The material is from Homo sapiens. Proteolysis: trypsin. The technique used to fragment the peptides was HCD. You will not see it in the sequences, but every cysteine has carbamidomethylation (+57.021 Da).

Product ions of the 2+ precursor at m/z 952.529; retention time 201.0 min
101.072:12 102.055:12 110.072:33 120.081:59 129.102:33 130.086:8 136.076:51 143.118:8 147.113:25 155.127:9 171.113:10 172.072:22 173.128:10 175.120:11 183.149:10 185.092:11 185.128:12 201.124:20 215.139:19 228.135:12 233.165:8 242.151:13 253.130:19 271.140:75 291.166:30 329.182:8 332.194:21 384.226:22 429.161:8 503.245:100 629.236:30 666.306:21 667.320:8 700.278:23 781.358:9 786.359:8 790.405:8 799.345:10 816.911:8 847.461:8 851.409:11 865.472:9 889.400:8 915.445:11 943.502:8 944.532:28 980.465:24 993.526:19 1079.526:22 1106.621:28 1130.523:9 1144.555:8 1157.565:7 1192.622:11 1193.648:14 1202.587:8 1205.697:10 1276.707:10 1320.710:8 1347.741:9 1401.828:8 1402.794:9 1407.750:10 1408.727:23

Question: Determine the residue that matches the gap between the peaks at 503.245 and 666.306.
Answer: That is a gap of 163.061, so it matches tyrosine (Y) (residue mass 163.063).

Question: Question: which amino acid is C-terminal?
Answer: K, lysine.

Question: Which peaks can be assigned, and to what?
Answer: {"y1 +K": 147.11, "y3 +GS": 291.17, "y5 +PD": 503.25, "y6 +Y": 666.31, "y9 +NSL": 980.47, "y10 +V": 1079.53, "y11 +L": 1192.62, "y12 +K": 1320.71, "y13 +S": 1407.75, "b2 +NG": 172.07, "b3 +V": 271.14, "b4 +I": 384.23, "b13": 1401.83, "y1-H2O": 129.10, "y1-NH3": 130.09, "b3-H2O": 253.13, "LS-CO internal": 173.13, "LS internal": 201.12, "immonium Y": 136.08}

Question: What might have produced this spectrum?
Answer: NGVILSKLVNSLYPDGSK
Estimated probability: 99%